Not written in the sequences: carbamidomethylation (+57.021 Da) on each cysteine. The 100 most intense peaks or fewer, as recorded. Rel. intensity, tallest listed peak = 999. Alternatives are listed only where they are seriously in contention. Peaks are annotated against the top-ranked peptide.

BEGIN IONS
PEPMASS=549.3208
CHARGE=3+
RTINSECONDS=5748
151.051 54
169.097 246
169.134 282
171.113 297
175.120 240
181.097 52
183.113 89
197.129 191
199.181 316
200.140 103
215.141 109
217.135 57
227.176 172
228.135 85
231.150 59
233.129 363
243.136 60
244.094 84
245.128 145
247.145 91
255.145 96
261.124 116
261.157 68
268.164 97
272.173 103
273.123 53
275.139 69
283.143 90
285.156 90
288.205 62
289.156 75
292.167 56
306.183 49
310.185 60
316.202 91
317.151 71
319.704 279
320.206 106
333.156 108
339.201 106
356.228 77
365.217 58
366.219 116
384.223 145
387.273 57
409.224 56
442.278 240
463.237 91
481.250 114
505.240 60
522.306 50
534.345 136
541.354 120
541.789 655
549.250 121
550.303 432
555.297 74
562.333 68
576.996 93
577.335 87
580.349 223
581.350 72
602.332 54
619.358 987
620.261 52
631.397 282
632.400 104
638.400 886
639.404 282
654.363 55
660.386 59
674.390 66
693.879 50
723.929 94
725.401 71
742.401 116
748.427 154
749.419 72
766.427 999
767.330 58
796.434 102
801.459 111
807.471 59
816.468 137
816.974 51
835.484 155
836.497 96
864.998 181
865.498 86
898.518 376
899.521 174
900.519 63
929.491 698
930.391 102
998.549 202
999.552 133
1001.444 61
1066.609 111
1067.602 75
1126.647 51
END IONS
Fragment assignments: 175.12 y(1) +R | 272.17 y(2) +P | 442.28 y(4) +AV | 541.35 y(5) +V | 638.40 y(6) +P | 319.70 y(6)²⁺ | 801.46 y(7) +Y | 898.52 y(8) +P | 1066.61 y(10) +PA | 228.14 b(2) +QV | 285.16 b(3) +G | 384.22 b(4) +V | 580.35 b(6) +PV | 255.15 y(2)-NH3 | 366.22 b(4)-H2O | 562.33 b(6)-H2O | 200.14 a(2) | 356.23 a(4) | 268.16 int VPA | 365.22 int PVPA | 320.21 y(6)²⁺ 13C | 581.35 b(6) 13C | 639.40 y(6) 13C | 899.52 y(8) 13C | 900.52 y(8) 13C2
Match: QVGVPVPAPYPVAVPR, 0.99
Mods: none
Formula: C78H124N20O19
Monoisotopic mass: 1644.9352 Da
Error: +3.3 ppm
Backbone bonds with an ion: 11 of 15
Neutral mass: 1644.941 Da
Order not shown by the fragments: Q1-V2, P5-V6, P7-A8, A13-V14

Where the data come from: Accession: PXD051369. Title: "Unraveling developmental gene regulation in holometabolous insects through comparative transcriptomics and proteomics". The specimen is from Bombyx mori. Experimental condition: material: whole animal; time: pupa, day 3 post-pupation; stage: pupa. Digest: trypsin. Mass spectrometer Orbitrap Exploris 480, fragmentation HCD.